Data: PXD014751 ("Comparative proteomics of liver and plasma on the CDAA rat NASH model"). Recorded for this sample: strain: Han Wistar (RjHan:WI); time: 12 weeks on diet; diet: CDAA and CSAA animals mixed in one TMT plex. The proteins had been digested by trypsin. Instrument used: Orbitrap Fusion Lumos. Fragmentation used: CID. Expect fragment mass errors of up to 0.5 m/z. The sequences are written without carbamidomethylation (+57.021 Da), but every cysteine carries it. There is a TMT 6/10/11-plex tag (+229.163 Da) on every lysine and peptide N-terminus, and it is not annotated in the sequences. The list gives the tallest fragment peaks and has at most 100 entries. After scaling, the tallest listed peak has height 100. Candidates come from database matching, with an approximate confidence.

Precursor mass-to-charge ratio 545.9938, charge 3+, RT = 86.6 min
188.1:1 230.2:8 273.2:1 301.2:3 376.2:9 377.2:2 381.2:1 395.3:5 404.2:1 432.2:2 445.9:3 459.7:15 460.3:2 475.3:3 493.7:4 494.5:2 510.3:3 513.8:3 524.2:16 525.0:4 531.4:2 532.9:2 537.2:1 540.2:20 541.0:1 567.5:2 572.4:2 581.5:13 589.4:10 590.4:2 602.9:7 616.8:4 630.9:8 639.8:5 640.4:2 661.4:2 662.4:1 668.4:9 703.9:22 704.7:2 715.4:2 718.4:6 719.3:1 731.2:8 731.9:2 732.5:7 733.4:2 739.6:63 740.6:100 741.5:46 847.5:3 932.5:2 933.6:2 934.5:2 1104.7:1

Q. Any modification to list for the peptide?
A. Negative.

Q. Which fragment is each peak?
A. 376.2: y1 +K, 475.3: y2 +V, 589.4: y3 +N, 718.4: y4 +E, 847.5: y5 +E, 602.9: y6(2+) +K, 668.4: y7(2+) +M, 301.2: b1 +A, 432.2: b2 +M, 395.3: b3(2+) +K, 459.7: b4(2+) +E, 524.2: b5(2+) +E, 581.5: b6(2+) +N, 630.9: b7(2+) +V, 540.2: precursor-H2O(3+), 377.2: y1 M+1, 590.4: y3 M+1, 719.3: y4 M+1

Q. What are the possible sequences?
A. AMKEENVK, confident

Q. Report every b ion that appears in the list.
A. b1, b2, b3, b4, b5, b6 and b7.

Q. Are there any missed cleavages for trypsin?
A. Missed sites: 1, after K3.

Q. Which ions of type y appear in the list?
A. y1, y2, y3, y4, y5, y6 and y7.